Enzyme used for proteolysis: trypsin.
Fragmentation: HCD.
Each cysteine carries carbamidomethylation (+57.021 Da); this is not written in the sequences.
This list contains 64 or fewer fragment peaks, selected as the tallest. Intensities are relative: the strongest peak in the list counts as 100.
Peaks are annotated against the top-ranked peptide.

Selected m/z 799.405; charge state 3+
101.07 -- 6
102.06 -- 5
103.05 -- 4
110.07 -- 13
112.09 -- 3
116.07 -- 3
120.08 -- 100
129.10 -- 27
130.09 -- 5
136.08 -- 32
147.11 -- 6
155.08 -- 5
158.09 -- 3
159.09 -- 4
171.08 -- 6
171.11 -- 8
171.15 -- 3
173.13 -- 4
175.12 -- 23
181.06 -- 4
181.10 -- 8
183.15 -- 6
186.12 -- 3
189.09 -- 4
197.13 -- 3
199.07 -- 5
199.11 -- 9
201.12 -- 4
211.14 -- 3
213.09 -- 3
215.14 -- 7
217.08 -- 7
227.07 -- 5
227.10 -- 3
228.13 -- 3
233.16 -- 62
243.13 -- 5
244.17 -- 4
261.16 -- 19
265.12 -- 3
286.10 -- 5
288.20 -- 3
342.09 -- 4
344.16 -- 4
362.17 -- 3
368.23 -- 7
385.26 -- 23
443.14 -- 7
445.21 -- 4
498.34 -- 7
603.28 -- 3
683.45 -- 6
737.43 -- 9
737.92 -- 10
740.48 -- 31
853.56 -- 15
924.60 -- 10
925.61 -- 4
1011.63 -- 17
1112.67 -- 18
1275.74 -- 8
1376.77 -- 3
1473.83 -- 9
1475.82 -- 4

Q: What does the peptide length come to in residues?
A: Length: 22 residues.

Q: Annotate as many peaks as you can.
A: y1 175.12, y2 288.20, y3 385.26, y4 498.34, y6 683.45, y7 740.48, y8 853.56, y9 924.60, y10 1011.63, y11 1112.67, y12 1275.74, y13 1376.77, y14 1473.83, y14++ 737.43, b2 261.16, y1-NH3 158.09, y3-NH3 368.23, a2 233.16, internal-TS-H2O 171.08, internal-LG 171.11, internal-PT-H2O 181.10, internal-IP-CO 183.15, internal-GK 186.12, internal-TS 189.09, internal-DT-H2O 199.07, internal-PT 199.11, internal-IP 211.14, internal-DP 213.09, internal-LE-CO 215.14, internal-DT 217.08, internal-LGG 228.13, internal-LE 243.13, internal-TY 265.12, internal-PTY-H2O 344.16, internal-PTY 362.17, imm. E 102.06, imm. R-NH3 112.09, imm. F 120.08, imm. Y 136.08, y14++ iso1 737.92

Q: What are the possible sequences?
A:
#1 FLEDDTSDPTYTSALGGKIPIR, probability 0.99

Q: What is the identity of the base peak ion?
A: The signal at m/z 120.08 corresponds to imm. F, namely the immonium ion of phenylalanine.

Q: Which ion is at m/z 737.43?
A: The annotation at m/z 737.43 is y14++, which stands for the last 14 residues (PTYTSALGGKIPIR), charge 2+.